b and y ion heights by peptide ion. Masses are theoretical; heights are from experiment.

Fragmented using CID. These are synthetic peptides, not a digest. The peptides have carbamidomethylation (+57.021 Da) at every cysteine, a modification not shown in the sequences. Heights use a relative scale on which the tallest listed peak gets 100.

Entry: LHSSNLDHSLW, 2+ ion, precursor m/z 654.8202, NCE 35
1195.549 (1) y10
1104.543 (20) b10
1058.490 (67) y9
991.459 (11) b9
971.458 (13) y8
904.427 (13) b8
884.426 (3) y7
770.383 (4) y6
767.368 (13) b7
598.278 (35) y10++
552.775 (100) b10++
542.272 (14) y4
539.257 (39) b5
529.749 (15) y9++
496.233 (27) b9++
486.233 (1) y8++
452.717 (9) b8++
425.214 (2) b4
405.213 (2) y3
384.188 (1) b7++
338.182 (5) b3
329.153 (1) y5++
318.181 (7) y2
270.132 (1) b5++
251.150 (31) b2
205.097 (4) y1

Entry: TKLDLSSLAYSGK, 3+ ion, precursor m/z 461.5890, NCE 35
1040.526 (1) y10
929.530 (1) b9
925.499 (1) y9
858.493 (5) b8
812.415 (1) y8
745.409 (16) b7
725.383 (13) y7
658.377 (16) b6
641.356 (1) y12++
638.351 (14) y6
618.827 (3) b12++
590.316 (5) b11++
577.309 (4) y11++
571.345 (10) b5
546.800 (8) b10++
525.267 (100) y5
520.767 (1) y10++
465.269 (1) b9++
458.261 (1) b4
454.230 (59) y4
429.750 (58) b8++
406.711 (21) y8++
373.208 (7) b7++
363.195 (27) y7++
343.234 (2) b3
329.692 (20) b6++
319.679 (14) y6++
291.166 (8) y3
286.176 (1) b5++
263.137 (5) y5++
230.150 (6) b2
227.618 (2) y4++
204.134 (2) y2
172.121 (1) b3++
147.113 (2) y1
146.087 (1) y3++

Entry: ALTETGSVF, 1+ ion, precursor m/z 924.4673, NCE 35
853.430 (1) y8
759.388 (100) b8
740.346 (12) y7
660.320 (18) b7
639.298 (6) y6
573.288 (7) b6
516.266 (5) b5
510.256 (10) y5
415.219 (1) b4
409.208 (1) y4
352.187 (1) y3
286.176 (1) b3
265.155 (1) y2

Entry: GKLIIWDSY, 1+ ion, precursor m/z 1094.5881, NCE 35
1037.567 (1) y8
913.514 (71) b8
909.472 (6) y7
826.482 (100) b7
796.388 (5) y6
711.455 (79) b6
683.304 (30) y5
570.219 (8) y4
525.376 (67) b5
412.292 (27) b4
384.140 (6) y3

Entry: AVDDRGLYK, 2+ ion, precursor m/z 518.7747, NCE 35
965.505 (1) y8
890.437 (77) b8
866.437 (48) y7
751.410 (19) y6
727.373 (59) b7
636.383 (43) y5
614.289 (3) b6
557.268 (7) b5
483.256 (23) y8++
480.282 (6) y4
445.722 (1) b8++
433.722 (39) y7++
423.260 (3) y3
401.167 (13) b4
376.208 (100) y6++
364.190 (1) b7++
318.695 (11) y5++
310.176 (23) y2
307.648 (1) b6++
286.140 (8) b3
279.138 (1) b5++
171.113 (10) b2
147.113 (3) y1

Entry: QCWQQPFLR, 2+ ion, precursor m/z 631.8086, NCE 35
1134.551 (1) y8
1088.498 (4) b8
975.414 (5) b7
974.521 (16) y7
828.346 (1) b6
788.441 (11) y6
731.293 (7) b5
660.383 (31) y5
603.234 (8) b4
567.779 (2) y8++
532.324 (100) y4
487.764 (7) y7++
475.176 (5) b3
435.271 (2) y3
394.724 (1) y6++
330.695 (1) y5++
289.096 (5) b2
288.203 (4) y2
175.119 (1) y1

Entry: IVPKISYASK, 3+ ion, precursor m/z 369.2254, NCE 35
959.556 (1) b9
668.361 (1) y6
638.424 (1) b6
555.277 (1) y5
551.392 (1) b5
496.792 (1) y9++
468.245 (1) y4
447.258 (100) y8++
438.307 (1) b4
436.766 (1) b8++
398.732 (1) y7++
334.684 (1) y6++
319.715 (1) b6++
310.213 (1) b3
305.182 (1) y3
278.142 (1) y5++
234.145 (1) y2
219.657 (1) b4++
213.160 (12) b2
153.095 (1) y3++
147.113 (1) y1

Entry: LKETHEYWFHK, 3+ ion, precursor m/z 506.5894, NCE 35
1276.575 (1) y9
1234.589 (2) b9
1147.532 (1) y8
1087.521 (1) b8
1046.484 (1) y7
909.425 (7) y6
901.441 (1) b7
780.383 (14) y5
738.378 (4) b6
702.838 (26) y10++
686.328 (45) b10++
638.791 (100) y9++
617.798 (14) b9++
617.319 (14) y4
609.336 (13) b5
574.270 (19) y8++
544.264 (8) b8++
523.746 (10) y7++
472.277 (4) b4
455.216 (9) y6++
451.224 (15) b7++
431.240 (6) y3
390.695 (6) y5++
371.229 (7) b3
369.693 (18) b6++
309.163 (1) y4++
305.171 (7) b5++
284.172 (3) y2
242.186 (11) b2
216.124 (1) y3++
186.118 (1) b3++
147.113 (2) y1

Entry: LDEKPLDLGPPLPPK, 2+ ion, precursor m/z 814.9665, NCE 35
1482.820 (1) b14
1385.767 (2) b13
1288.715 (30) b12
1271.772 (2) y12
1175.631 (1) b11
1143.677 (100) y11
1078.578 (1) b10
1046.625 (3) y10
981.525 (8) b9
933.540 (8) y9
924.504 (14) b8
818.513 (4) y8
758.424 (6) y14++
741.914 (4) b14++
705.429 (23) y7
700.911 (81) y13++
696.393 (8) b6
693.387 (6) b13++
648.408 (15) y6
636.390 (15) y12++
588.319 (1) b11++
583.309 (9) b5
572.342 (8) y11++
551.355 (1) y5
491.266 (1) b9++
486.256 (5) b4
467.274 (1) y9++
462.755 (1) b8++
454.302 (2) y4
406.213 (1) b7++
358.161 (7) b3
353.218 (1) y7++
341.218 (22) y3
244.166 (2) y2
229.118 (1) b2

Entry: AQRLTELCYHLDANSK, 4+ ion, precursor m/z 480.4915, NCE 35
947.458 (1) y8
860.428 (1) y14++
843.407 (3) b14++
812.462 (2) b7
786.385 (1) b13++
784.395 (2) y7
782.377 (1) y13++
750.867 (1) b12++
725.835 (24) y12++
699.378 (16) b6
693.353 (2) b11++
675.311 (77) y11++
647.336 (10) y6
636.811 (4) b10++
610.790 (92) y10++
591.618 (5) b15+++
573.954 (100) y14+++
570.336 (9) b5
568.282 (24) b9++
562.607 (3) b14+++
554.248 (92) y9++
534.252 (9) y5
524.593 (1) b13+++
521.921 (3) y13+++
474.233 (48) y8++
469.288 (17) b4
424.877 (8) b10+++
419.225 (13) y4
407.529 (31) y10+++
406.735 (5) b7++
392.701 (18) y7++
369.834 (11) y9+++
356.204 (8) b3
350.193 (14) b6++
348.188 (1) y3
324.172 (4) y6++
285.672 (12) b5++
267.630 (1) y5++
262.136 (4) y7+++
235.148 (3) b4++
234.145 (3) y2
200.103 (4) b2
178.606 (2) b3++
147.113 (1) y1

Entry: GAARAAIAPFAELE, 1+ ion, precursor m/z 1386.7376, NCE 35
1329.716 (2) y13
1258.679 (16) y12
1239.684 (33) b13
1187.642 (9) y11
1126.600 (100) b12
1031.541 (1) y10
997.558 (10) b11
960.504 (1) y9
926.521 (5) b10
889.467 (1) y8
779.452 (1) b9
776.383 (5) y7
705.345 (12) y6
682.399 (10) b8
611.362 (7) b7
608.293 (1) y5
498.278 (3) b6
461.224 (1) y4
427.241 (2) b5

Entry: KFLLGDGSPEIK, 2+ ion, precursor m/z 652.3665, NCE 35
1175.631 (34) y11
1157.620 (22) b11
1044.536 (63) b10
1028.562 (38) y10
915.493 (47) b9
915.478 (47) y9
818.441 (11) b8
802.394 (78) y8
745.373 (21) y7
731.409 (2) b7
674.387 (75) b6
630.346 (100) y6
588.319 (5) y11++
579.314 (3) b11++
573.324 (4) y5
559.360 (10) b5
522.772 (1) b10++
514.785 (1) y10++
502.339 (25) b4
486.292 (16) y4
458.250 (2) b9++
458.243 (2) y9++
389.255 (12) b3
389.239 (12) y3
373.190 (1) y7++
366.208 (1) b7++
337.697 (1) b6++
276.171 (7) b2
260.197 (23) y2

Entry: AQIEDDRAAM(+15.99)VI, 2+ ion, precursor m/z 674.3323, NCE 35
1216.563 (1) b11
1148.562 (19) y10
1117.494 (9) b10
1035.478 (22) y9
970.459 (8) b9
906.435 (15) y8
899.422 (2) b8
828.385 (9) b7
791.408 (12) y7
608.785 (100) b11++
574.784 (17) y10++
559.251 (26) b10++
557.257 (9) b5
520.280 (3) y5
518.242 (1) y9++
485.733 (2) b9++
450.215 (2) b8++
449.243 (1) y4
442.230 (10) b4
396.208 (3) y7++
378.206 (3) y3
338.694 (1) y6++
313.187 (8) b3
231.170 (4) y2
200.103 (6) b2

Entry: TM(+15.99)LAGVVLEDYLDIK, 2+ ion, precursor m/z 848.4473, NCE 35
1549.782 (7) b14
1447.804 (17) y13
1436.698 (11) b13
1334.720 (23) y12
1321.671 (10) b12
1263.683 (55) y11
1208.587 (5) b11
1206.662 (10) y10
1107.593 (100) y9
1045.523 (6) b10
1008.525 (63) y8
930.496 (10) b9
895.441 (41) y7
801.454 (21) b8
797.923 (4) y14++
766.398 (21) y6
724.406 (6) y13++
688.370 (23) b7
667.864 (1) y12++
651.371 (11) y5
632.345 (1) y11++
589.301 (28) b6
554.300 (1) y9++
490.233 (4) b5
488.308 (8) y4
448.224 (1) y7++
433.212 (11) b4
375.224 (9) y3
362.174 (10) b3
260.197 (3) y2
249.090 (4) b2